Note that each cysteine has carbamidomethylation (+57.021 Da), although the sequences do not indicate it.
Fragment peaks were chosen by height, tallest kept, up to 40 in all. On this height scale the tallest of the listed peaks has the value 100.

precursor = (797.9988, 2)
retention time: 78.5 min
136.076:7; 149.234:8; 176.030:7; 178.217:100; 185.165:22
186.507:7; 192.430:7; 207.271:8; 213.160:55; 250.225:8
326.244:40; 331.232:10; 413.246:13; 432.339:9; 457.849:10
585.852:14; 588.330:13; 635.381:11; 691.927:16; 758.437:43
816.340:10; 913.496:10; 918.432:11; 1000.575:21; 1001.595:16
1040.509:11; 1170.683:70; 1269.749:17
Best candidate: VLLVGLK[+114.0429]GLGAEIAK
Match probability: 0.99
Runners-up: nothing close
Modified residues: a diglycine remnant of ubiquitin on K7; Error: +0.8 ppm; Share of listed intensity explained: 58%; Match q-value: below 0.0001; Protein match: SUMO-activating enzyme subunit 1 (SAE1, Q9UBE0); Location: 39-53
Peaks accounted for: y(11)+ at 1170.68; b(2)+ at 213.16; y(8)+ at 758.44; b(3)+ at 326.24; a(2)+ at 185.17; y(9)+ at 1000.58; y(12)+ at 1269.75; y(13)++ at 691.93; y(11)++ at 585.85; y(6)+ at 588.33; y(12)++ at 635.38; y(3)+ at 331.23

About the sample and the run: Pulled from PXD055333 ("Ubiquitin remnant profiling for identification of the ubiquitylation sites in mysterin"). The biological material was derived from Homo sapiens. The sample: strain: HEK293T; material: cells; genotype: mysterin RING finger mutant (H4014N) overexpression; extract: K-ε-GG ubiquitin remnant peptide enrichment. Digestion of the proteins employed trypsin. Which instrument and fragmentation? Orbitrap Fusion Lumos and HCD.